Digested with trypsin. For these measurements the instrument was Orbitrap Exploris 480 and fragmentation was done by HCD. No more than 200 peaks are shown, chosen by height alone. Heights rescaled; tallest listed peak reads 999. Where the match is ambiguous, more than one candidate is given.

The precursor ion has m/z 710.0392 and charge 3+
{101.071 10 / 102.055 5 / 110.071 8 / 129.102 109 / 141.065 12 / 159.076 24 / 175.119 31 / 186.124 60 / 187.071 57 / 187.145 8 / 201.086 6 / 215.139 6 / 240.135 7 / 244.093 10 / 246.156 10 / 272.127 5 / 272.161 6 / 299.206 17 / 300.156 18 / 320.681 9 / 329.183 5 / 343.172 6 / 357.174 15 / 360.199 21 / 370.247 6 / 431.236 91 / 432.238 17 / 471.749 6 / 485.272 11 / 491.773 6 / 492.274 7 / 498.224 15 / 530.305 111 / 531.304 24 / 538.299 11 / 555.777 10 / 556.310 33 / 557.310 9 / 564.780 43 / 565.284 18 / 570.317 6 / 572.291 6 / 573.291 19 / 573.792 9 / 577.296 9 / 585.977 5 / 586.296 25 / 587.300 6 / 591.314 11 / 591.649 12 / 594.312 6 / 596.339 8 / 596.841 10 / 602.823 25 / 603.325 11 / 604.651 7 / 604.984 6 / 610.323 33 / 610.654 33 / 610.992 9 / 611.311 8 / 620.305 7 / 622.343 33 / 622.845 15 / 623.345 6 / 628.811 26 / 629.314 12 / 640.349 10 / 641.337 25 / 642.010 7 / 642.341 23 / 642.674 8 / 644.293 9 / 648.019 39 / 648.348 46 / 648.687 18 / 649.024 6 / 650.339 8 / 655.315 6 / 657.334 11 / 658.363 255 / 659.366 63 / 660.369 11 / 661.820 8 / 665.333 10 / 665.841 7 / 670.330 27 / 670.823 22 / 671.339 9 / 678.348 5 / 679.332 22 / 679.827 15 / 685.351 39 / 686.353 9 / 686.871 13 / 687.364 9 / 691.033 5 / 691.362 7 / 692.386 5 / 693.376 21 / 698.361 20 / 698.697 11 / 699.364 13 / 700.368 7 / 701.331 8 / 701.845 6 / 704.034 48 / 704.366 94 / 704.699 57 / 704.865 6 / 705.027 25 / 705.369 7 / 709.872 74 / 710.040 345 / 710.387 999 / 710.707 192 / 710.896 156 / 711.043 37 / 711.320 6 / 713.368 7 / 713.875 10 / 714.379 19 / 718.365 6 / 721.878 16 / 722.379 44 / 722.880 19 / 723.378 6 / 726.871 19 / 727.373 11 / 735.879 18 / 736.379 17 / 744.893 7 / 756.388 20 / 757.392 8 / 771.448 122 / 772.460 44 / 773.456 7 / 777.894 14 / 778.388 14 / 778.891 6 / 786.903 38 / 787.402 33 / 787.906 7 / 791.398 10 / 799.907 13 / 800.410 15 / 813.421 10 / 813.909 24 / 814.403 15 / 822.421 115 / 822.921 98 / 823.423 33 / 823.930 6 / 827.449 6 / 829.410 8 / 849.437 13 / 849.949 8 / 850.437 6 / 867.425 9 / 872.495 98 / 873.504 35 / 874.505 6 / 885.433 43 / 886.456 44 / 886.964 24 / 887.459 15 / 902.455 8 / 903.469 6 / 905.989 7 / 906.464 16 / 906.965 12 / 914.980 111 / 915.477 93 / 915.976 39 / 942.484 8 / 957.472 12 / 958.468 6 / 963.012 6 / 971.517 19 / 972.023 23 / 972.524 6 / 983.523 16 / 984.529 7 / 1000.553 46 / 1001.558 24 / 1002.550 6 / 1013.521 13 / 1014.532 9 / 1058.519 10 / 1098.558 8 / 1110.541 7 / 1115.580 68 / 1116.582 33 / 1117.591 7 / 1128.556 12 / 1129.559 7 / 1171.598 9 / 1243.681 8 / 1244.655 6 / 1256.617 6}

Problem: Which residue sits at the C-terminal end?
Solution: R (arginine).

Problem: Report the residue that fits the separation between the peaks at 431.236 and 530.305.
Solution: The gap comes to 99.069. The residue that fits is valine (V), residue mass 99.068.

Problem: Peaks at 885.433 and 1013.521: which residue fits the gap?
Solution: Taking the difference yields 128.088, in agreement with lysine (K), residue mass 128.095.

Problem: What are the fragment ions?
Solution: imm. Q 101.07, imm. E 102.06, a2 159.08, y1 175.12, internal GK 186.12, b2 187.07, internal TI-CO 187.15, internal AE 201.09, internal TI 215.14, internal DQ 244.09, y2 246.16, internal AEA 272.13, a3 272.16, internal IGK 299.21, b3 300.16, a4 329.18, y3-NH3 343.17, b4 357.17, y3 360.20, internal IGKA 370.25, y4 431.24, y4 M+1 432.24, b5 485.27, y9-H2O++ 491.77, y9-H2O++ M+1 492.27, y5 530.31, y5 M+1 531.30, b6-H2O 538.30, b11-H2O++ 555.78, b6 556.31, b6 M+1 557.31, b11++ 564.78, b11++ M+1 565.28, y17+++ 610.32, y17+++ M+1 610.65, y17+++ M+2 610.99, y11++ 622.34, y11++ M+1 622.85, y11++ M+2 623.35, b12++ 628.81, b12++ M+1 629.31, y6-NH3 641.34, y18+++ 648.02, y18+++ M+1 648.35, y18+++ M+2 648.69, y18+++ M+3 649.02, y6 658.36, y6 M+1 659.37, y6 M+2 660.37, b13-H2O++ 670.33, b13-NH3++ 670.82, y12-NH3++ 678.35, b13++ 679.33, b13++ M+1 679.83, b7 685.35, b7 M+1 686.35, y19+++ 691.03, y19+++ M+1 691.36, precursor-H2O+++ 704.03, precursor-NH3+++ 704.37, precursor-NH3+++ M+1 704.70, precursor-NH3+++ M+2 705.03, precursor+++ 710.04, y13-NH3++ 713.88, y13++ 722.38, y13++ M+1 722.88, y13++ M+2 723.38, b14-H2O++ 726.87, b14-H2O++ M+1 727.37, b14++ 735.88, b14++ M+1 736.38, b8 756.39, b8 M+1 757.39, y7 771.45, y14-H2O++ 777.89, y14++ 786.90, y14++ M+1 787.40, y14++ M+2 787.91, b15-NH3++ 791.40, b15++ 799.91, b15++ M+1 800.41, y15-H2O++ 813.42, y15-NH3++ 813.91, y15++ 822.42, y15++ M+1 822.92, y15++ M+2 823.42, y15++ M+3 823.93, b16++ 849.44, b9-H2O 867.43, y8 872.50, y8 M+1 873.50, y8 M+2 874.51, b9 885.43, y17-NH3++ 906.46, y17-NH3++ M+1 906.97, y17++ 914.98, y17++ M+1 915.48, y17++ M+2 915.98, y18-NH3++ 963.01, y18++ 971.52, y18++ M+1 972.02, y18++ M+2 972.52, y9-NH3 983.52, y9-NH3 M+1 984.53, y9 1000.55, y9 M+1 1001.56, b10 1013.52, b10 M+1 1014.53, y10-NH3 1098.56, b11-H2O 1110.54, y10 1115.58, y10 M+1 1116.58, y10 M+2 1117.59, b11 1128.56, b11 M+1 1129.56, y11 1243.68, b12 1256.62

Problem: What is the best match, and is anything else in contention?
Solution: GEIGKAEAEKDQTIQVANAR
How sure: very high, 99%